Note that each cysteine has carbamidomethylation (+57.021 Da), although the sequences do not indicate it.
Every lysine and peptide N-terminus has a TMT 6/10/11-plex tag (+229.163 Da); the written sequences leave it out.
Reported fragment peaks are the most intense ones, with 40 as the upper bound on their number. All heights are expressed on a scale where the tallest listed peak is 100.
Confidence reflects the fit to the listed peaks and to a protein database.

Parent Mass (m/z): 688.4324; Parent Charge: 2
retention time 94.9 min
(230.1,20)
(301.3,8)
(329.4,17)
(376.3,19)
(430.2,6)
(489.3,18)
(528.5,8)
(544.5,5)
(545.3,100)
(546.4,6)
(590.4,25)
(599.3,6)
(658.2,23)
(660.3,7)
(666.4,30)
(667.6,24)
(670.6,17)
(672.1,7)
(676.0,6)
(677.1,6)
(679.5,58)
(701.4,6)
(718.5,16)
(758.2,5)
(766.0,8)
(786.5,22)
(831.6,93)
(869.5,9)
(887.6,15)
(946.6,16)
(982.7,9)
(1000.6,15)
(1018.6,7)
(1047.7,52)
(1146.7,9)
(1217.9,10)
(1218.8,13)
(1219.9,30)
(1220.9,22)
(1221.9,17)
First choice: VTDLQTLK (0.99)
PTMs: only the fixed ones; Formula: C56[13C]8H112N12[15N]2O18; Calculated mass: 1374.8488 Da; Error: +1.0 ppm; Share of listed intensity explained: 64%; Bonds covered: 7 of 7; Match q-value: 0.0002; From protein: non-specific serine/threonine protein kinase (PAPYR_2730, A0ABQ8US20)
What each peak is:
545.3: b3
831.6: y5
679.5: prec-H2O(2+)
1047.7: y7
590.4: y3
786.5: b5
376.3: y1
489.3: y2
329.4: b1
718.5: y4
946.6: y6
1000.6: b7
887.6: b6
982.7: b7-H2O
869.5: b6-H2O
301.3: a1
701.4: y4-NH3
430.2: b2
546.4: b3 iso1

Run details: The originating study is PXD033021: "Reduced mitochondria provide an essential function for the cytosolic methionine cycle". The analysed material came from Paratrimastix pyriformis. Cleavage enzyme: trypsin. Precursors were fragmented using CID; instrument: Orbitrap Fusion. The fragment scans are low resolution (about ±0.5 m/z).